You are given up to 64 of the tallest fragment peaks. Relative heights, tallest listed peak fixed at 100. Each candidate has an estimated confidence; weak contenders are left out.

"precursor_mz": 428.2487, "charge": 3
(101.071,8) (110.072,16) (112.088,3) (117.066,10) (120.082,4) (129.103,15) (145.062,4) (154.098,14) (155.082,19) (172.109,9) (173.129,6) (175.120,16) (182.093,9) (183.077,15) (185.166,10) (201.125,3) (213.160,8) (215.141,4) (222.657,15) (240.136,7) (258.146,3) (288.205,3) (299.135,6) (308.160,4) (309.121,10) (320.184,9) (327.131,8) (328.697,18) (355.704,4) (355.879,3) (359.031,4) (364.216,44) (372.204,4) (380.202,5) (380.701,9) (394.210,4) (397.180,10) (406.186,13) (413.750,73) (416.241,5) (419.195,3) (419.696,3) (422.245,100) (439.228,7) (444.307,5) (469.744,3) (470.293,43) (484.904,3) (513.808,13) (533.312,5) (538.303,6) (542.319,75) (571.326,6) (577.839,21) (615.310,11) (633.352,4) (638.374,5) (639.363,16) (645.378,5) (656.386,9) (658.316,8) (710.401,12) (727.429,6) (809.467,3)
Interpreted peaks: 101.071 is a1; 112.088 is imm(R-NH3); 117.066 is GS-CO internal; 145.062 is GS internal; 172.109 is a2; 173.129 is SL-CO internal; 175.120 is y1; 182.093 is b2-H2O; 183.077 is b2-NH3; 185.166 is LV-CO internal; 201.125 is SL internal; 213.160 is LV internal; 222.657 is y3^2; 240.136 is GSL-H2O internal; 258.146 is GSL internal; 288.205 is y2; 320.184 is y5-NH3^2; 327.131 is b4-NH3; 328.697 is y5^2; 355.704 is y6-NH3^2; 364.216 is y6^2; 413.750 is y7^2; 422.245 is p-H2O^3; 439.228 is b5-H2O; 444.307 is y3; 470.293 is y8^2; 513.808 is y9^2; 533.312 is y10-H2O^2; 538.303 is b6-H2O; 542.319 is y10^2; 577.839 is y11^2; 638.374 is y5-H2O; 639.363 is y5-NH3; 656.386 is y5; 710.401 is y6-NH3; 727.429 is y6; 809.467 is y7-NH3
Best candidate: QAGSLVAPDRLR (secure)
Monoisotopic mass: 1281.7153 Da | Cleavages seen: 10 of 11 | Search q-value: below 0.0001 | Protein's organism: Nitratidesulfovibrio vulgaris | Observed mass: 1281.724 Da | Stretches of unproven order: P8-D9

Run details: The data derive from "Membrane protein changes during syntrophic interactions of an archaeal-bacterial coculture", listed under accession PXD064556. Species listed for the study: Nitratidesulfovibrio vulgaris str. Hildenborough and Methanococcus maripaludis S2. Recorded for this sample: material: whole cells; medium: CCMA medium, anaerobic, 37 °C; time: stationary phase. For digestion, trypsin was used. These are HCD spectra acquired on Orbitrap Exploris 480.